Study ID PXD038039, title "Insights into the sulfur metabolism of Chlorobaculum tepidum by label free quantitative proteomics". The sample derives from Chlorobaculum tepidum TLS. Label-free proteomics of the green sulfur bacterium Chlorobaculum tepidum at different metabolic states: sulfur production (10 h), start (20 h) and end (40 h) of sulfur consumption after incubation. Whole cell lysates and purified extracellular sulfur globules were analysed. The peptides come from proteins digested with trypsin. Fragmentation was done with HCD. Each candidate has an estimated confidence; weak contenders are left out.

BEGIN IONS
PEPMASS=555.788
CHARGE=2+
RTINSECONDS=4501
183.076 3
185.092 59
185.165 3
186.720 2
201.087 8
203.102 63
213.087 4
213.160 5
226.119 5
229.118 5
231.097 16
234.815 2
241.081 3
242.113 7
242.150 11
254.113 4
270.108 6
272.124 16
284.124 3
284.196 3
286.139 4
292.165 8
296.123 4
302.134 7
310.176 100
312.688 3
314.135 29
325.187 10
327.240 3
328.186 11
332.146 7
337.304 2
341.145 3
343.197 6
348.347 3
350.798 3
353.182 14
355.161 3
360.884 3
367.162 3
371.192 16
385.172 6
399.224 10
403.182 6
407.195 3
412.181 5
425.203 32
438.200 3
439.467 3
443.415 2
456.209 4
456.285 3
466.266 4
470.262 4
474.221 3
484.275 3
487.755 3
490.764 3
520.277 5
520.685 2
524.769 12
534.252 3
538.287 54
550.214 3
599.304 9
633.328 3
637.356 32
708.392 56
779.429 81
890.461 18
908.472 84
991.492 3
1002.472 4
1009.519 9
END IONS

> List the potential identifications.
TTEAAVLDYK
Conf.: 99%
Could also be: none found

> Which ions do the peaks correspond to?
{"y_2": 310.176, "y_3": 425.203, "y_4": 538.287, "y_5": 637.356, "y_6": 708.392, "y_7": 779.429, "y_8": 908.472, "y_9": 1009.519, "b_2": 203.102, "b_3": 332.146, "b_4": 403.182, "b_5": 474.221, "y_2-H2O": 292.165, "y_3-H2O": 407.195, "y_4-H2O": 520.277, "y_8-H2O": 890.461, "b_2-H2O": 185.092, "b_3-H2O": 314.135, "b_4-H2O": 385.172, "b_5-H2O": 456.209, "int(EA-H2O)": 183.076, "int(VL-CO)": 185.165, "int(EA)": 201.087, "int(TE-H2O)": 213.087, "int(VL)": 213.160, "int(LD)": 229.118, "int(TE)": 231.097, "int(AAV)": 242.150, "int(EAA-H2O)": 254.113, "int(EAA)": 272.124, "int(TEA-H2O)": 284.124, "int(AVL)": 284.196, "int(TEA)": 302.134, "int(VLD)": 328.186, "int(EAAV)": 371.192, "int(AVLD)": 399.224}